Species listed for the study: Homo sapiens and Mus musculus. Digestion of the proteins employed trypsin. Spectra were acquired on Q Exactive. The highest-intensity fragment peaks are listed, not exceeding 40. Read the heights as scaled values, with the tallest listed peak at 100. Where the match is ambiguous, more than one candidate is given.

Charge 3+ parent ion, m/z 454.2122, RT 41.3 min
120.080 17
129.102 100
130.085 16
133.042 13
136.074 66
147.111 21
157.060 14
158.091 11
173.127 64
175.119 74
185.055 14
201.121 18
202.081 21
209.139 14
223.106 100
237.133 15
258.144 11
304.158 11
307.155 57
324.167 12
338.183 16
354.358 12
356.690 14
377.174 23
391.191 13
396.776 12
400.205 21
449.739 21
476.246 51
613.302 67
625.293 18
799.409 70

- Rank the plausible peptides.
  SNC(cam)TVSVHVSDR
Estimated confidence: 0.99
Other possibilities: nothing close

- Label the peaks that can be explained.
  133.04 (C(cam) immonium), 158.09 (y1-NH3), 173.13 (int TV-CO), 175.12 (y1), 185.06 (b2-NH3), 201.12 (int TV), 202.08 (b2), 209.14 (int VH-CO), 237.13 (int VH), 307.16 (y5^2), 324.17 (int SVH), 356.69 (y6^2), 377.17 (y3), 400.21 (y7^2), 449.74 (y8^2), 476.25 (y4), 613.30 (y5), 799.41 (y7)

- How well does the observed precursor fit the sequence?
  -3.9 ppm, based on a calculated m/z of 454.2140.